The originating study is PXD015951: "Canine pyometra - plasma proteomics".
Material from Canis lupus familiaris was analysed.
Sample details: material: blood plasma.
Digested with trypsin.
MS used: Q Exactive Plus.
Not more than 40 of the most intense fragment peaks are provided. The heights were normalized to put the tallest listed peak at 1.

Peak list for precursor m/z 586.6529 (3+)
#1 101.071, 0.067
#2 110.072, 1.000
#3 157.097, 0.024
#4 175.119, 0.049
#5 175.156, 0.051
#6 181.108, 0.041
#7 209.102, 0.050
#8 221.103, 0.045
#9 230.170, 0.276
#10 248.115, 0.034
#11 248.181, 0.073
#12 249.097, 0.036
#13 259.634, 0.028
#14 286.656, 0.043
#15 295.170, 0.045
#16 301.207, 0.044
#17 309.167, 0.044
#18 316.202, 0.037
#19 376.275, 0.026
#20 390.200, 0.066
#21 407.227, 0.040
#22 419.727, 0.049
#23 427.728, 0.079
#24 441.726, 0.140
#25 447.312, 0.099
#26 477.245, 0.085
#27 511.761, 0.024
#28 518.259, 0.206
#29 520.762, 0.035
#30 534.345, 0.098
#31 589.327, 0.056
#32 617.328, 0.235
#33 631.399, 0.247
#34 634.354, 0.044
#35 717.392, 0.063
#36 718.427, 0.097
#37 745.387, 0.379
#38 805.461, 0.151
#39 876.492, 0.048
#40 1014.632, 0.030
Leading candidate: [+229.1629]-C[+57.0215]QVQHASSPSK[+229.1629]A
P(correct): 99%
Modifications: a TMT 6/10/11-plex tag on the N-terminus, carbamidomethylation on C1 and a TMT 6/10/11-plex tag on K11; Precursor mass error: +4.1 ppm; Intensity explained: 82%; Bond coverage: 10 of 11
Ion assignments:
447.312,y(2)+
534.345,y(3)+
631.399,y(4)+
316.202,y(4)++
718.427,y(5)+
805.461,y(6)+
876.492,y(7)+
390.200,b(1)+
518.259,b(2)+
617.328,b(3)+
745.387,b(4)+
441.726,b(5)++
477.245,b(6)++
520.762,b(7)++
511.761,b(7)-H2O++
589.327,a(3)+
717.392,a(4)+
181.108,int(HA-CO)
209.102,int(HA)
101.071,immonium Q
110.072,immonium H
230.170,whole tag